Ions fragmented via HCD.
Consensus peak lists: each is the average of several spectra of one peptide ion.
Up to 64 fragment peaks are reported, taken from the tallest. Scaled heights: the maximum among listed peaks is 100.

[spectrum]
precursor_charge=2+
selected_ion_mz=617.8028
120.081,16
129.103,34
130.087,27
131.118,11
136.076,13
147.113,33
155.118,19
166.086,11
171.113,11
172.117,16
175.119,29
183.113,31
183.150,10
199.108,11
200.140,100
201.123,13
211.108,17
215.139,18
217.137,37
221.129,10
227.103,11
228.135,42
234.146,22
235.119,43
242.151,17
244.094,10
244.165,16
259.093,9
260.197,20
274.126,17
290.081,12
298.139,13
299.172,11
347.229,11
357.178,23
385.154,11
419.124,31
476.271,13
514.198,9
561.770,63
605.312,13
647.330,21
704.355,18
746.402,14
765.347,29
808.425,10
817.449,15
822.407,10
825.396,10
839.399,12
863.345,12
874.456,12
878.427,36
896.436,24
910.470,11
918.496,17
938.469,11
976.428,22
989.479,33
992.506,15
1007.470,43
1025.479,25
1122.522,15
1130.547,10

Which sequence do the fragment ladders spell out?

In neutral form, the 2+ precursor at m/z 617.8028 has a mass of 1233.591 Da.

y series, read from the C-terminus, starting from water plus a proton (19.018):
y1 147.113: +128.095 = K
y2 234.146: +87.033 = S
y3 347.229: +113.083 = L/I
y4 476.271: +129.042 = E
y5 605.312: +129.041 = E
y(n) 765.347: +160.035 = a gap consistent with C + G
y(n) 878.427: +113.080 = L/I
y(n) 1007.470: +129.043 = E
From the final y ion to the whole peptide (MH+): 227.13 = a gap consistent with A + R, or L/I + N, or Q + V

Reading the b ions from the N-terminus, with a proton (1.007) as the start:
b2 228.135: +227.128 = a gap consistent with A + R, or L/I + N, or Q + V
b3 357.178: +129.043 = E

The steps fix [gap 227.128]EL[gap 160.035]EELSK, where a mass stands for residues that they leave open. Any L could be I.

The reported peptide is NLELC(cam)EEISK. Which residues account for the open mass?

NL weighs 227.127, for the gap of 227.128.
C(cam) weighs 160.031, for the gap of 160.035.
Total: 1233.591 Da calculated, 1233.591 Da from the precursor.

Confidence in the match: very high
Peak identities:
- 129.10: y1-H2O
- 130.09: y1-NH3
- 147.11: y1
- 200.14: a2
- 211.11: b2-NH3
- 228.14: b2
- 234.15: y2
- 347.23: y3
- 357.18: b3
- 419.12: internal-C(cam)EE
- 476.27: y4
- 605.31: y5
- 765.35: y6
- 878.43: y7
- 1007.47: y8